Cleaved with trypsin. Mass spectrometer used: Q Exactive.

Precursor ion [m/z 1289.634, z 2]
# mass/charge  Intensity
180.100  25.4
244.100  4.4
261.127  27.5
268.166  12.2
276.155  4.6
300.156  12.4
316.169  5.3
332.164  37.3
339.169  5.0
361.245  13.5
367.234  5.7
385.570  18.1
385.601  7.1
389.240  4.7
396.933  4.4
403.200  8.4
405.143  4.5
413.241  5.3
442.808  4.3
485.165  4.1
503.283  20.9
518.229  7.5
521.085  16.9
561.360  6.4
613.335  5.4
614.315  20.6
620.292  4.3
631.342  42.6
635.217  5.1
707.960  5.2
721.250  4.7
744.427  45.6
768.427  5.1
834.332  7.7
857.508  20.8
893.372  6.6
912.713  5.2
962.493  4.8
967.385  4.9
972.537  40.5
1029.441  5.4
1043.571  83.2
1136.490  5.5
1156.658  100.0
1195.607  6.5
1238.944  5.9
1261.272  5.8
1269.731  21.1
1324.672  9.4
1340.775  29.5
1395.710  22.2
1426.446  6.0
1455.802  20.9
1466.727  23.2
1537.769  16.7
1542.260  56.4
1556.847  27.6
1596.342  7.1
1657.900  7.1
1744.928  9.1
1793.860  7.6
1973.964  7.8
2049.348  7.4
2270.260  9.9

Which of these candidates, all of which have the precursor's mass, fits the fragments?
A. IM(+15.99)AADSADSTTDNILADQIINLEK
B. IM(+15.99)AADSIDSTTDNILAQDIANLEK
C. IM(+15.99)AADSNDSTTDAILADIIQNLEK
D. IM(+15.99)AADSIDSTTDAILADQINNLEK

Answer: C (IM(+15.99)AADSNDSTTDAILADIIQNLEK). Matched b and y ion counts: 13 for A, 8 for B, 20 for C and 8 for D.

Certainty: 99%
Fragment annotation: 276.155 -> y2 | 389.240 -> y3 | 503.283 -> y4 | 631.342 -> y5 | 744.427 -> y6 | 857.508 -> y7 | 972.537 -> y8 | 1043.571 -> y9 | 1156.658 -> y10 | 1269.731 -> y11 | 1340.775 -> y12 | 1455.802 -> y13 | 1556.847 -> y14 | 1657.900 -> y15 | 1744.928 -> y16 | 261.127 -> b2 | 332.164 -> b3 | 403.200 -> b4 | 518.229 -> b5 | 834.332 -> b8 | 613.335 -> y5-H2O | 614.315 -> y5-NH3 | 268.166 -> b3-CH4SO | 300.156 -> int(DAI) | 405.143 -> int(M(+15.99)AAD) | 413.241 -> int(DAIL)